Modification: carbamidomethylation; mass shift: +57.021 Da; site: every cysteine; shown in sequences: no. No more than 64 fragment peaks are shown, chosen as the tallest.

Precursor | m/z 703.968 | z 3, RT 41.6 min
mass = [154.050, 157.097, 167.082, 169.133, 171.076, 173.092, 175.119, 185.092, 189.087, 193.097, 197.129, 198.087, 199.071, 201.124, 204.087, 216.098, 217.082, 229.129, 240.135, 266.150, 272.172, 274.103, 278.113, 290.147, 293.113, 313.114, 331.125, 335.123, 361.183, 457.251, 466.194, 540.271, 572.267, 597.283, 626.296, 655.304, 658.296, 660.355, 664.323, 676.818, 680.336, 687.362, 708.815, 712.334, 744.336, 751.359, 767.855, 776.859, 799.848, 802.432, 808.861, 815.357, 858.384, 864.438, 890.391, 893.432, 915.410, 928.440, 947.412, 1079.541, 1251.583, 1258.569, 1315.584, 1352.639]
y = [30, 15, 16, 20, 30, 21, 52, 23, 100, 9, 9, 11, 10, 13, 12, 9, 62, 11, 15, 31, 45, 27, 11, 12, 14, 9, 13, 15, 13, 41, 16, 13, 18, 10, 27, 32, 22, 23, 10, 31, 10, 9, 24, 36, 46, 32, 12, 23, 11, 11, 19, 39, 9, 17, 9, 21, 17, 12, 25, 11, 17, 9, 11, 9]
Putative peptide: SEGGYEATGDSQISMKM[+15.9949]M[+15.9949]R
Assignment confidence: 80%
Lower-ranked matches: SEGGYEATGDSQISM[+15.9949]KM[+15.9949]MR (prob. 10%); SEGGYEATGDSQISM[+15.9949]KMM[+15.9949]R (prob. 10%)
Localization is not certain.
Protein: 70 kDa neurofilament protein (Q01241); Location: 476-494
Matched peaks (first sequence): y1 = 175.119, a2 = 189.087, b2-18 = 199.071, b2 = 217.082, b3 = 274.103, internal GGY = 278.113, b4-18 = 313.114, b4 = 331.125, y9-64^2+ = 540.271, y9^2+ = 572.267, y4 = 597.283, y11-64^2+ = 626.296, y11^2+ = 658.296, y5-64 = 664.323, y12-64^2+ = 676.818, y12^2+ = 708.815, y13-64^2+ = 712.334, y13^2+ = 744.336, y6-64 = 751.359, y14-64^2+ = 776.859, y14-18^2+ = 799.848, y14^2+ = 808.861, y6 = 815.357, y7-64 = 864.438, y15^2+ = 890.391, y17-64^2+ = 915.410, y7 = 928.440, y17^2+ = 947.412, y11-64 = 1251.583, y10 = 1258.569, y11 = 1315.584

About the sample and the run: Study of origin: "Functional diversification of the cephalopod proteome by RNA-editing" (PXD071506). The study's record names Homo sapiens and Doryteuthis pealeii. Multi-protease digestion for abundance proteomics, phosphopeptide enrichment, and solvent-shift protein stability assays; LC-MS/MS on an Orbitrap Exploris 480. Protease for the digest: trypsin. Mass spectrometer: Orbitrap Exploris 480. Fragmentation method: HCD.